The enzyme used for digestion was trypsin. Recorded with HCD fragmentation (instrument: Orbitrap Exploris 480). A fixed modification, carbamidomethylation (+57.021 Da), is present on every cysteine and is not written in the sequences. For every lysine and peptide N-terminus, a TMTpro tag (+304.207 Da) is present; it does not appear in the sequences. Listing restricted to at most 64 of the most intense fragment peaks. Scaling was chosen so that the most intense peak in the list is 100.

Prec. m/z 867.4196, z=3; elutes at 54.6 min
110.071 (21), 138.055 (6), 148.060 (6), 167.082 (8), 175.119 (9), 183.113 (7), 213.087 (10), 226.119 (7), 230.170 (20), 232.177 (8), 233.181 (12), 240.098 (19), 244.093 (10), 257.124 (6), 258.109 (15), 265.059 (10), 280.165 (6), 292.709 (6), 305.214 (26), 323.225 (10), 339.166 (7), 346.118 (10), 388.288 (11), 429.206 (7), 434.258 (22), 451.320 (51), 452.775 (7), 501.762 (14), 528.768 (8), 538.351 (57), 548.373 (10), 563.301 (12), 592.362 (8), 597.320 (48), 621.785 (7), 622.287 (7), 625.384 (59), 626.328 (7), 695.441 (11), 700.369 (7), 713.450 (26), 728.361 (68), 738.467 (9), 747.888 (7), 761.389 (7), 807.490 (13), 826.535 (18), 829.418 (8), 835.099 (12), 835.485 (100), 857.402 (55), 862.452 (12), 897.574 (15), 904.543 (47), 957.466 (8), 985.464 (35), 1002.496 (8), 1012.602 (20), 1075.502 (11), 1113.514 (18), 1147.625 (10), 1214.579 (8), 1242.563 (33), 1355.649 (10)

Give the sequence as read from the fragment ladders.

The precursor m/z of 867.4196 at charge 3+ translates to a neutral mass of 2599.237 Da.

The y ions, taken from the C-terminus, build up from water plus a proton (19.018):
y1 451.320: +432.302 = K(+304.21)
y2 538.351: +87.031 = S
y3 625.384: +87.033 = S
y4 738.467: +113.083 = L/I
Step from the final y ion to the whole peptide (MH+): 1861.78 = a gap, not read here

b ions: N-terminus first, starting mass one proton (1.007):
b1 434.258: +433.251 = E with the terminal +304.21
b2 597.320: +163.062 = Y
b3 728.361: +131.041 = M
b4 857.402: +129.041 = E
b5 985.464: +128.062 = Q
b6 1113.514: +128.050 = Q
b7 1242.563: +129.049 = E
b8 1355.649: +113.086 = L/I

Given the precursor mass, the b ion at 1355.649 and the y ion at 738.467 break bonds that are 507.14 apart: a gap, not read here

The steps fix EYMEQQEL<507.14>LSSK, where a mass stands for residues that they leave open. Mass does not tell L from I, so L stands for either.

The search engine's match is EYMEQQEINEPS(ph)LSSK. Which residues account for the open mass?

NEPS(ph) weighs 507.137, for the gap of 507.14.
Total: 2599.237 Da calculated, 2599.237 Da from the precursor.

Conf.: high, 99%
Explained peaks: 240.098: EQ-H2O internal, 244.093: NE internal, 257.124: QQ internal, 258.109: EQ internal, 265.059: PS(ph) internal, 305.214: cleaved tag, 434.258: b1, 451.320: y1, 452.775: y6-H3PO4²⁺, 501.762: y6²⁺, 538.351: y2, 597.320: b2, 625.384: y3, 700.369: a3, 728.361: b3, 738.467: y4, 807.490: y5-H3PO4, 857.402: b4, 904.543: y6-H3PO4, 957.466: a5, 985.464: b5, 1113.514: b6, 1147.625: y8-H3PO4, 1242.563: b7, 1355.649: b8